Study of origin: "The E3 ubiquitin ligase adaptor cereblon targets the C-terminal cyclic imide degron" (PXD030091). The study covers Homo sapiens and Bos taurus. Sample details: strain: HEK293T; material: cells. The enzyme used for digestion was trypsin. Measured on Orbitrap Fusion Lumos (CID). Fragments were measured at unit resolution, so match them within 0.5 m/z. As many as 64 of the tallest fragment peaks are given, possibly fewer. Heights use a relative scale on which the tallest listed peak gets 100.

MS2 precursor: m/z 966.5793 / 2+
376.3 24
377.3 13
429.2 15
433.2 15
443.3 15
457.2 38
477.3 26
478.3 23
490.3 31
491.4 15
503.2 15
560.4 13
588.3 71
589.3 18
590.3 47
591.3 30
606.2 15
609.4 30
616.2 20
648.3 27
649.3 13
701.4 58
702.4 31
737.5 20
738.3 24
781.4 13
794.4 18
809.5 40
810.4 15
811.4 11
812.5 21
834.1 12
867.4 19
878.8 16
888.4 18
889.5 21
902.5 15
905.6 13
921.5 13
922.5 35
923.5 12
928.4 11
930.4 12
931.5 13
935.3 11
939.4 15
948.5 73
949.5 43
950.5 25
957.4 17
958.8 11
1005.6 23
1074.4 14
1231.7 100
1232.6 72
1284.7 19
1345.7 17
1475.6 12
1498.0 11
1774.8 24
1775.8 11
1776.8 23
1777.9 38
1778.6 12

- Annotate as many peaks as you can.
  376.3 y1 | 429.2 a3 | 433.2 y2 | 457.2 b3 | 560.4 a4 | 588.3 b4 | 589.3 b4 13C | 616.2 y7++ | 648.3 y4 | 649.3 y4 13C | 701.4 b5 | 702.4 b5 13C | 738.3 y9++ | 957.4 precursor-H2O++ | 1005.6 y5 | 1231.7 y7 | 1232.6 y7 13C | 1284.7 b8

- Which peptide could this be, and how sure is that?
  [TMT6plex]-GGIMLPEK[TMT6plex]SQGK[TMT6plex] (0.99)

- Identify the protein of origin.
  10 kDa heat shock protein, mitochondrial (HSPE1, P61604, Homo sapiens), residues 29 to 40 (shared; other genes: 2).

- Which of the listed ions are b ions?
  b3, b4, b5 and b8.

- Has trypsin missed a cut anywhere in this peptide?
  The peptide has 1, after K8.

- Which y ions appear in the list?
  y1, y2, y4, y5, y7 and y9.